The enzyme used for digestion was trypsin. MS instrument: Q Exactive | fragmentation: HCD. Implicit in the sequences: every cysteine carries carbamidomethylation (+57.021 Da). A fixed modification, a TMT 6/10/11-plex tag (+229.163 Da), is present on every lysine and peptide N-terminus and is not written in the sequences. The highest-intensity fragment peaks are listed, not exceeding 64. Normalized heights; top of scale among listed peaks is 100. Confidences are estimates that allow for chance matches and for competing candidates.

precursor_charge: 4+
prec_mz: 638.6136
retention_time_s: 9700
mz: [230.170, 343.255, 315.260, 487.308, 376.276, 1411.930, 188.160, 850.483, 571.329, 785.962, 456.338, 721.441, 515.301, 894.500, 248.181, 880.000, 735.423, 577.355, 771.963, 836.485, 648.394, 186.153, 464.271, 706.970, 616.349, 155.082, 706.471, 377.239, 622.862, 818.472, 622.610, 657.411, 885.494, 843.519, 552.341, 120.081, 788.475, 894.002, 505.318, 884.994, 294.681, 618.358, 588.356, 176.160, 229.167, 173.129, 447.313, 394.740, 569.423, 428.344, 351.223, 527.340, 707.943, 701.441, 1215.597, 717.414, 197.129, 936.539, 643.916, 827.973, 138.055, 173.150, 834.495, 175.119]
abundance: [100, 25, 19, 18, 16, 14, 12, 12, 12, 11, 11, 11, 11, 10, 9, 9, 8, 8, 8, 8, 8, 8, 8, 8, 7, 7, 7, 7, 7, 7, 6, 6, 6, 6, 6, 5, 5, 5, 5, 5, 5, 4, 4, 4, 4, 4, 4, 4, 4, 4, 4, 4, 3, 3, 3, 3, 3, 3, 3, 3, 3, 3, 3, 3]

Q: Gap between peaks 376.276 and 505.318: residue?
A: Gap 129.042: glutamate (E), residue mass 129.043.

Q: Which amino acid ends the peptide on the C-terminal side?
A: It is lysine (K).

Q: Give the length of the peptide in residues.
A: Peptide length = 18 residues.

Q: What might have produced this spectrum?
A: FSLASVLRPLQEESIM(ox)EK
ID confidence: firm, 99%
Close rivals: none close

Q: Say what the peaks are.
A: {"230.170": "cleaved tag", "487.308": "y2-H2O", "376.276": "y1", "850.483": "b13++", "785.962": "b12++", "721.441": "b11++", "894.500": "b14++ isotope", "735.423": "b5", "577.355": "b3", "648.394": "b4", "464.271": "b2", "377.239": "b1", "622.862": "precursor-CH4SO++++ isotope", "622.610": "precursor-CH4SO++++", "657.411": "b10++", "885.494": "b14-NH3++", "552.341": "b8++", "120.081": "Imm-F", "788.475": "y5-CH4SO", "894.002": "b14++", "505.318": "y2", "884.994": "b14-H2O++", "588.356": "y3-CH4SO", "701.441": "y4-CH4SO", "717.414": "b5-H2O", "834.495": "b6"}

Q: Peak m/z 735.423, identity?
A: The peak at m/z 735.423 belongs to b5, i.e. the first 5 residues (FSLAS), charge 1+.

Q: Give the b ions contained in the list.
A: b1, b2, b3, b4, b5, b6, b8, b10, b11, b12, b13 and b14.